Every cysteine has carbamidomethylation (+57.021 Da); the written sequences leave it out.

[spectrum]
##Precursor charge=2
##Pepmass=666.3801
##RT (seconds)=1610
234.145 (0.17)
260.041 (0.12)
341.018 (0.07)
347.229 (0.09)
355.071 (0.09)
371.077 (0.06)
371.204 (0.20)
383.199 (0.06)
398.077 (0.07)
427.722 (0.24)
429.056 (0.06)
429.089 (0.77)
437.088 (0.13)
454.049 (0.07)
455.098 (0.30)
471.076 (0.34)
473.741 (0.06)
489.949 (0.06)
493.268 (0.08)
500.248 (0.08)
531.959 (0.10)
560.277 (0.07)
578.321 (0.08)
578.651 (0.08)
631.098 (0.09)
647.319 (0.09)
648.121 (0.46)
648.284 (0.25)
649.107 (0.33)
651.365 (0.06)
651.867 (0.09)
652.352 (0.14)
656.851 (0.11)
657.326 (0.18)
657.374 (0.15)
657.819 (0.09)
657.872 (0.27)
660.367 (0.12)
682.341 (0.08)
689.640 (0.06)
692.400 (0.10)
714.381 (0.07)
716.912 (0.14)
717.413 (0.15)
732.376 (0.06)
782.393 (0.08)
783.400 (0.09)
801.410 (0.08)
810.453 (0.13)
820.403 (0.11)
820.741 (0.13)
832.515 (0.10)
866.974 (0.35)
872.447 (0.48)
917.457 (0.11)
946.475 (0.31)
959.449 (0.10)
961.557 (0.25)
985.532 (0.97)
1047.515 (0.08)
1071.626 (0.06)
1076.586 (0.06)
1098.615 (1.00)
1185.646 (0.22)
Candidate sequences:
- RVDELTSALISK (very high, 99%)
Modified residues: none | Calculated monoisotopic mass: 1330.7456 Da | Intensity explained: 41% | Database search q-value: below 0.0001 | From protein: DEAD-box ATP-dependent RNA helicase CshA (cshA, Q99SH6) | Location: 252-263 | Protein's organism: Staphylococcus aureus | Precursor neutral mass: 1330.746 Da | Residues whose order the peaks leave open: R1-V2, L5-T6
Annotation: 234.145 y2; 347.229 y3; 832.515 y8; 961.557 y9; 1076.586 y10; 371.204 b3; 500.248 b4; 714.381 b6; 801.410 b7; 872.447 b8; 985.532 b9; 493.268 b9^2+; 1098.615 b10; 1185.646 b11; 783.400 b7-18; 427.722 b8-18^2+; 657.374 prec-18^2+; 657.872 prec-17^2+

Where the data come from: The sample is from Staphylococcus aureus. Conditions of this sample: strain: USA300 JE2; material: cells; medium: tryptic soy agar with 100 mM MgCl2; time: 24 h growth; extract: streptavidin enrichment of probe-labelled proteins. Enzymatic digestion was performed using trypsin. The measurements used LTQ Orbitrap as the mass spectrometer and CID for fragmentation.